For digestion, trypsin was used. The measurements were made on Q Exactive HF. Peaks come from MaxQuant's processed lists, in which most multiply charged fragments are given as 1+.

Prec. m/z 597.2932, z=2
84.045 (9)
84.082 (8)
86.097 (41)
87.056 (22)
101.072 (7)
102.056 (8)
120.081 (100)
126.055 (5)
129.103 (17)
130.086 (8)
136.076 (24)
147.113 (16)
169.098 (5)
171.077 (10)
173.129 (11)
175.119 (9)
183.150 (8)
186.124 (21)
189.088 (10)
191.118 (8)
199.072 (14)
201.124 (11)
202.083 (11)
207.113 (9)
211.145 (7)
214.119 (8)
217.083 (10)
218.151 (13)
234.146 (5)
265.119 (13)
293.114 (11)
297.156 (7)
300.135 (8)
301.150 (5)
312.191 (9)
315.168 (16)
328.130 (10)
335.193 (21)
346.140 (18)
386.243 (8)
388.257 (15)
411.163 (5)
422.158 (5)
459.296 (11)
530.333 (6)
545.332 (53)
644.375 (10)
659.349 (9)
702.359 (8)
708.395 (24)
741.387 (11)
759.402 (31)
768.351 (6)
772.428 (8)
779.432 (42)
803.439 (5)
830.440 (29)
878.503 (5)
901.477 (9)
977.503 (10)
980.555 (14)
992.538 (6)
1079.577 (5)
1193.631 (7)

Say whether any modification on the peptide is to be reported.
Yes, namely formylation on S5.

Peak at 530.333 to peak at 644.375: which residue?
Here the gap is 114.042, a match for asparagine (N) with its residue mass of 114.043.

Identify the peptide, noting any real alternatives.
ESFAS[+27.9949]NAAGLAK
ID confidence: 0.90

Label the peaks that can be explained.
84.045: immonium E-H2O, 84.082: immonium K-NH3, 86.097: immonium L/I, 87.056: immonium N, 102.056: a(1), 120.081: immonium F, 129.103: y(1)-H2O, 130.086: y(1)-NH3, 147.113: y(1), 189.088: a(2), 199.072: b(2)-H2O, 201.124: y(2)-NH3, 217.083: b(2), 218.151: y(2), 346.140: b(3)-H2O, 388.257: y(4), 459.296: y(5), 530.333: y(6), 644.375: y(7), 741.387: y(8)-H2O, 759.402: y(8), 830.440: y(9), 977.503: y(10)

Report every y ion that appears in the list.
y1, y2, y4, y5, y6, y7, y8, y9 and y10.

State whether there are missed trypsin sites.
Zero missed sites.

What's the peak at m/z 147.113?
Peak m/z 147.113 -> y(1): the last residue (K), charge 1+.

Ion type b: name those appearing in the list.
b2.